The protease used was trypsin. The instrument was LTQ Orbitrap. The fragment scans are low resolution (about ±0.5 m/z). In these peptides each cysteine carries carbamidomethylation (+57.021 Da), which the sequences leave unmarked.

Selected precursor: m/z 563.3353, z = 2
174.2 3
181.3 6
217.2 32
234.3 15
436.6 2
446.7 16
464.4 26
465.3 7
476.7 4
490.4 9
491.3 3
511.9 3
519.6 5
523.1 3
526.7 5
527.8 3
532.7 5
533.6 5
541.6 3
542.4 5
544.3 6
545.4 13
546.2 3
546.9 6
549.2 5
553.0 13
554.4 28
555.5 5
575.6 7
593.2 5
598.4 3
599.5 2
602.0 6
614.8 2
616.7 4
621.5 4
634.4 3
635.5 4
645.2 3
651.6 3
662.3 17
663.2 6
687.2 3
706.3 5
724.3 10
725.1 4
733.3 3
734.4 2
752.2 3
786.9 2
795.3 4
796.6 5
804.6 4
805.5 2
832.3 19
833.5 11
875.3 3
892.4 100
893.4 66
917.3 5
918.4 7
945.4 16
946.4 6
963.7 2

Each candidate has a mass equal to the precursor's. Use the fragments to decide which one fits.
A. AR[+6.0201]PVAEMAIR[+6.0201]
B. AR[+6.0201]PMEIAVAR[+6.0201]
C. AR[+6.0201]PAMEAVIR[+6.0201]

Choice C, AR[+6.0201]PAMEAVIR[+6.0201].

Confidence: almost certain, 99%
Annotated peaks: 217.2: b2-NH3; 234.3: b2; 446.7: y8++; 464.4: y4; 465.3: y4 isotope; 554.4: precursor-H2O++; 593.2: y5; 645.2: b6-NH3; 662.3: b6; 663.2: b6 isotope; 706.3: y6-H2O; 724.3: y6; 725.1: y6 isotope; 733.3: b7; 795.3: y7; 832.3: b8; 833.5: b8 isotope; 892.4: y8; 893.4: y8 isotope; 945.4: b9; 946.4: b9 isotope